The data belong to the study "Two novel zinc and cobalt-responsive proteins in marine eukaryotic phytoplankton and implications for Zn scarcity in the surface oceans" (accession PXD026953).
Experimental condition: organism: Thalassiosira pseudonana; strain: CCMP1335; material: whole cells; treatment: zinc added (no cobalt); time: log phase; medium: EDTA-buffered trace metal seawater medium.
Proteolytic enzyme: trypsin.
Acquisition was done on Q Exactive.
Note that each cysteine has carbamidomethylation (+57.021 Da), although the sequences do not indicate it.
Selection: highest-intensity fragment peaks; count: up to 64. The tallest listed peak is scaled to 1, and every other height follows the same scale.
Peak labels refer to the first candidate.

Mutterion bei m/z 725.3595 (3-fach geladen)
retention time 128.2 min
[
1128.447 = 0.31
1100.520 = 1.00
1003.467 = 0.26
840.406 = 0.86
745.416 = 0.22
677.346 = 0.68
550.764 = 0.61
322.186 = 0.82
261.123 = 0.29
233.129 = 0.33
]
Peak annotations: 1100.520 is y9+, 840.406 is y7+, 677.346 is y6+, 550.764 is y9++, 233.129 is int(PY-CO), 261.123 is int(PY), 1003.467 is y8+, 745.416 is b6+
Candidate sequences:
  LKQDFLEAEPYYSQDTVK (90%)
Mods: none
Molecular formula: C99H148N22O33
Theoretical neutral mass: 2173.0579 Da
Error: -0.6 ppm
Share of listed intensity explained: 79%
Bonds covered: 5 of 17
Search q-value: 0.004
Precursor neutral mass: 2173.057 Da
Cleavage: one end was not made by the enzyme